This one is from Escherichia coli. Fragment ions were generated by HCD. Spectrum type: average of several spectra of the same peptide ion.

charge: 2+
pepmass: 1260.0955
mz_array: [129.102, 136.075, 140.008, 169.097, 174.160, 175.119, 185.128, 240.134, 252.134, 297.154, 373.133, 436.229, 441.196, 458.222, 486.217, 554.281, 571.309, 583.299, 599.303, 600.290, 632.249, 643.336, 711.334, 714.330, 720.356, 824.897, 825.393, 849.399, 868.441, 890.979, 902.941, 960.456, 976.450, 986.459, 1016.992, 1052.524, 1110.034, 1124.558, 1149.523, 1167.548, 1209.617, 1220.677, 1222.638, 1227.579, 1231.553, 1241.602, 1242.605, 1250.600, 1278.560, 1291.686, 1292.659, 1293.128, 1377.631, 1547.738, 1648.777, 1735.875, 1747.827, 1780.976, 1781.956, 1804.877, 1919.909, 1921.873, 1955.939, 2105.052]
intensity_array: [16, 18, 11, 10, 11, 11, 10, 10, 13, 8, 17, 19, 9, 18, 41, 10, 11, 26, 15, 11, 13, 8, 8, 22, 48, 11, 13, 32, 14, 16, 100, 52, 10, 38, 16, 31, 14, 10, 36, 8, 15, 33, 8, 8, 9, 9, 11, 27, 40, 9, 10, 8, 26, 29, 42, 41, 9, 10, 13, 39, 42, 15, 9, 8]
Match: LADDALN[Deamidated]GVTGLVEYHEHFN[Deamidated]RF
Confidence: 0.90
Theoretical neutral mass: 2518.1765 Da
Share of listed intensity explained: 13%
Bond coverage: 5 of 21
Protein's organism: Escherichia coli
Order taken from the database: L1-A2, D3-A5, G8-V9, T10-F22
Labelled peaks: 825.393 y(13)^2+ | 185.128 b(2) | 486.217 b(5) | 599.303 b(6) | 714.330 b(7) | 1124.558 b(12)-17 | 1222.638 b(13)-18 | 458.222 a(5) | 571.309 a(6) | 136.075 imm Y